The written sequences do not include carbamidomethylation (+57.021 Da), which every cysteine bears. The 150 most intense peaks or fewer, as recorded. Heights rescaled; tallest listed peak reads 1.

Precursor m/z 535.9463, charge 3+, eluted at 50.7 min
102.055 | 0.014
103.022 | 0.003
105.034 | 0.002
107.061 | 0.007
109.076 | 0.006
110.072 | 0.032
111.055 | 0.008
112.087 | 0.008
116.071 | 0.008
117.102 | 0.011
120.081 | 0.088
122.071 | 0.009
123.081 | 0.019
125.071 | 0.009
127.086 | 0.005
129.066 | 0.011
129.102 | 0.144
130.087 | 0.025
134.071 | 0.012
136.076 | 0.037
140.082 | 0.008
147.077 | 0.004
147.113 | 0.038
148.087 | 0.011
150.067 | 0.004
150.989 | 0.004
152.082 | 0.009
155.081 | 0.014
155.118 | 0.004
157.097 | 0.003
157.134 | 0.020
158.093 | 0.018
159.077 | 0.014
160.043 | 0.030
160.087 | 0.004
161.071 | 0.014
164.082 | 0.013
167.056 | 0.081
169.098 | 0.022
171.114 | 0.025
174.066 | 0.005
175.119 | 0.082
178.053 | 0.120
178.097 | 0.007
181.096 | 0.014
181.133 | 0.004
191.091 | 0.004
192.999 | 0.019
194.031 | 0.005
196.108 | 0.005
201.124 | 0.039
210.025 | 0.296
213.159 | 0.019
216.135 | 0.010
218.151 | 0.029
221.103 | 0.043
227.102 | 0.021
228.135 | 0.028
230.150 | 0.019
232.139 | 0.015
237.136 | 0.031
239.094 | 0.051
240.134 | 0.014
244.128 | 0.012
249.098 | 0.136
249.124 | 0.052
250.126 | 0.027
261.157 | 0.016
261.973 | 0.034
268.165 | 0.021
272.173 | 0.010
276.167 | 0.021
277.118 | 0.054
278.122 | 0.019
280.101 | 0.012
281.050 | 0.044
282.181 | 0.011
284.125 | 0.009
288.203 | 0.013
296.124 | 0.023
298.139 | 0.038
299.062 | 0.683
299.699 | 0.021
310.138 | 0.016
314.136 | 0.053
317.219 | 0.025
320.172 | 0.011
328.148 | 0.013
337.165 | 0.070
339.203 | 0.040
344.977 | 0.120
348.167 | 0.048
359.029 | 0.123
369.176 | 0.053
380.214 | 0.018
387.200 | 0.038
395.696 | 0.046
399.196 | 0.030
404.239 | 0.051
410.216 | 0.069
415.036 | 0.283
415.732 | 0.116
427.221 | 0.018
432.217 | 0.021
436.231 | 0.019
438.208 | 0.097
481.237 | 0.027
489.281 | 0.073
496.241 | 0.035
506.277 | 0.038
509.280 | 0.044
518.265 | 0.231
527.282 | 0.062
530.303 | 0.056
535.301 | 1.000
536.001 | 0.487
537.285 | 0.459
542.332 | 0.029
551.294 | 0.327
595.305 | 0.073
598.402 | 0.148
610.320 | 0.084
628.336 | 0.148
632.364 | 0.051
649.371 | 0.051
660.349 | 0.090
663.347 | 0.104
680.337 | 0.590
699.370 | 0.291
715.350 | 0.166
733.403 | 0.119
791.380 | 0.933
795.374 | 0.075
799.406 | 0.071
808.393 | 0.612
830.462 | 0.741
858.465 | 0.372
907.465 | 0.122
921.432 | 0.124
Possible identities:
* TKTPEAAVQEFQTR [99%]
Modified residues: none | Chemical formula: C69H112N20O24 | Theoretical neutral mass: 1604.8158 Da | Mass error: +0.8 ppm | Matched intensity: 22% | Bond coverage: 8 of 13 | Measured neutral mass: 1604.817 Da | Order taken from the database: T1-K2, T3-A6, F11-Q12
Explained peaks: 808.393 = y6, 680.337 = y5, 551.294 = y4, 699.370 = b7, 628.336 = b6, 907.465 = y7, 120.081 = imm. F, 610.320 = b6-H2O, 175.119 = y1, 369.176 = internal PEAA, 395.696 = y6-H2O^2, 298.139 = internal PEA, 387.200 = y3-NH3, 481.237 = y8-NH3^2, 276.167 = y2, 230.150 = b2, 158.093 = y1-NH3, 310.138 = internal TPE-H2O, 102.055 = imm. E, 328.148 = internal TPE, 112.087 = imm. R-NH3, 157.097 = b3-H2O^2

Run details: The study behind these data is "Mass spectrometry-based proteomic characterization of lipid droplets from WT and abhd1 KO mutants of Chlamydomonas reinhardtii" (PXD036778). Source species: Chlamydomonas reinhardtii. Conditions of this sample: material: isolated lipid droplets; treatment: nitrogen starvation; genotype: wild type. Peptides were produced with trypsin as the protease. Measured on Q Exactive HF.